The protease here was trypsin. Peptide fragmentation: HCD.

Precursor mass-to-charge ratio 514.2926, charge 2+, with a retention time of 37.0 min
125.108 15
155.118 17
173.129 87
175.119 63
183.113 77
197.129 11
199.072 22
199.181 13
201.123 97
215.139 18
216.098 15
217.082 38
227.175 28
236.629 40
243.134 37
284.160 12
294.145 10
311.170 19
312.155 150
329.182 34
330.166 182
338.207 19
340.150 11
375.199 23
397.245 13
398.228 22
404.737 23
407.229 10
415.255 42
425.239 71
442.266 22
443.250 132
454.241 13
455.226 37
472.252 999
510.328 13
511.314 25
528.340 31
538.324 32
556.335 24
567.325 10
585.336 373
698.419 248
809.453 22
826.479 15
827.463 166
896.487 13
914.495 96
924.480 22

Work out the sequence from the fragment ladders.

The precursor at m/z 514.2926, charge 2+, has a neutral mass of 1026.571 Da.

We read the y series from the C-terminus, starting from water plus a proton (19.018):
y1 175.119: +156.101 = R
y3 375.199: +200.080 = a mass that would fit A + E
y4 472.252: +97.053 = P
y5 585.336: +113.084 = L/I
y6 698.419: +113.083 = L/I
y7 827.463: +129.044 = a mass that would fit E
y8 914.495: +87.032 = S
Final y -> MH+: 113.08 = L/I

Here is the b series, read from the N-terminus and starting from a proton (1.007):
b2 201.123: +200.116 = a mass that would fit L/I + S, or T + V
b3 330.166: +129.043 = a mass that would fit E
b4 443.250: +113.084 = L/I
b5 556.335: +113.085 = L/I

Together the steps give LS[gap 129.043]LLP[gap 200.080]R, with each open stretch written as its mass. L = Leu or Ile.

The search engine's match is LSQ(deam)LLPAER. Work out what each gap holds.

129.043 = Q(deam) (calculated 129.043)
200.080 = AE (calculated 200.080)
The whole peptide comes to 1026.571 Da, against 1026.571 measured.

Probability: 99%
Ion assignments: [(173.13, "a2"), (175.12, "y1"), (183.11, "b2-H2O"), (199.07, "int. SQ(deam)-H2O"), (199.18, "int. LL-CO"), (201.12, "b2"), (215.14, "int. Q(deam)L-CO"), (217.08, "int. SQ(deam)"), (227.18, "int. LL"), (236.63, "y4²⁺"), (243.13, "int. Q(deam)L"), (312.16, "b3-H2O"), (330.17, "b3"), (375.20, "y3"), (415.26, "a4"), (425.24, "b4-H2O"), (443.25, "b4"), (454.24, "y4-H2O"), (455.23, "y4-NH3"), (472.25, "y4"), (528.34, "a5"), (538.32, "b5-H2O"), (556.34, "b5"), (567.33, "y5-H2O"), (585.34, "y5"), (698.42, "y6"), (809.45, "y7-H2O"), (827.46, "y7"), (896.49, "y8-H2O"), (914.50, "y8")]